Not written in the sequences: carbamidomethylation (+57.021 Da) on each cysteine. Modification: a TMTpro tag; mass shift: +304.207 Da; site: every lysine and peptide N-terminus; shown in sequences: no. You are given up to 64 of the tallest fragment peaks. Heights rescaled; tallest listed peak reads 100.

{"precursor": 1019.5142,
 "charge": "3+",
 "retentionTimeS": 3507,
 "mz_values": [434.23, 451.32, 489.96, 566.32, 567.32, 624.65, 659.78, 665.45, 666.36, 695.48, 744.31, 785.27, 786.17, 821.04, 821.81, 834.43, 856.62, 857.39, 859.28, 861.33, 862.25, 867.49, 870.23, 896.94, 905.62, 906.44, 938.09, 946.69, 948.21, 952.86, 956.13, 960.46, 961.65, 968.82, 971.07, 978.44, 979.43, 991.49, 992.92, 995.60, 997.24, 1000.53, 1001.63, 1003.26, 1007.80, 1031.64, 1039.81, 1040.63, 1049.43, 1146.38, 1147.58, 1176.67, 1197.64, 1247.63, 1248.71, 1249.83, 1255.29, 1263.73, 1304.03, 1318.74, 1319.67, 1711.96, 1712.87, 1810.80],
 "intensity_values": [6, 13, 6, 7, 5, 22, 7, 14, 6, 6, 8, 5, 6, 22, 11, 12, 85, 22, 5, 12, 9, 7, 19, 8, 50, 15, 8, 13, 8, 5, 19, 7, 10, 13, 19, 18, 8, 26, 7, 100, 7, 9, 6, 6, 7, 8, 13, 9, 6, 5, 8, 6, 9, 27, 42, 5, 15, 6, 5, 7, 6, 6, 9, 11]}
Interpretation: EGPRPLSQS[Phospho]AMEAAPTAPTDVDK (prob. 55%); else EGPRPLS[Phospho]QSAMEAAPTAPTDVDK (prob. 40%)
Source protein: Paralemmin-3 (Palm3, A2TJV2); Organism: Mus musculus
Assigned peaks under the best match:
| m/z | ion |
|---|---|
| 451.32 | y1 |
| 566.32 | y2 |
| 665.45 | y3 |
| 978.44 | y6 |
| 489.96 | y6++ |
| 1049.43 | y7 |
| 1247.63 | y9 |
| 624.65 | y9++ |
| 1318.74 | y10 |
| 695.48 | y11++ |
| 744.31 | b4 |
| 834.43 | b12++ |
| 870.23 | b13++ |
| 905.62 | b14++ |
| 960.46 | y6-H2O |
| 1003.26 | y17-H3PO4++ |
| 785.27 | b12-H3PO4++ |
| 821.04 | b13-H3PO4++ |
| 1711.96 | b14-H3PO4 |
| 856.62 | b14-H3PO4++ |
| 995.60 | b16-H2O++ |
| 991.49 | b17-H3PO4++ |
| 1147.58 | b20-H3PO4++ |
| 1039.81 | b18-H3PO4++ or b17++ |
| 666.36 | y3 isotope |
| 979.43 | y6 isotope |

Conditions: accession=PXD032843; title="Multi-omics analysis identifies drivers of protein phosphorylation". The sample comes from Mus musculus. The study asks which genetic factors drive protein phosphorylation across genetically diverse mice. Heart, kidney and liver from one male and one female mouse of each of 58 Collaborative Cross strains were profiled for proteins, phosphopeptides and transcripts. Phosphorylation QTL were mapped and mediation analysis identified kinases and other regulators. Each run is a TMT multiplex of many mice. Sample details: strain: Collaborative Cross strains (mixed in multiplex); material: kidney; treatment: fasted 6 hours; extract: Fe-NTA phosphopeptide enrichment; multiplexed samples: male and female mice of 58 Collaborative Cross strains plus pooled reference. Protein digestion was performed with trypsin. The peptide ions were fragmented by CID. Fragment masses are of low resolution, good to about 0.5 m/z.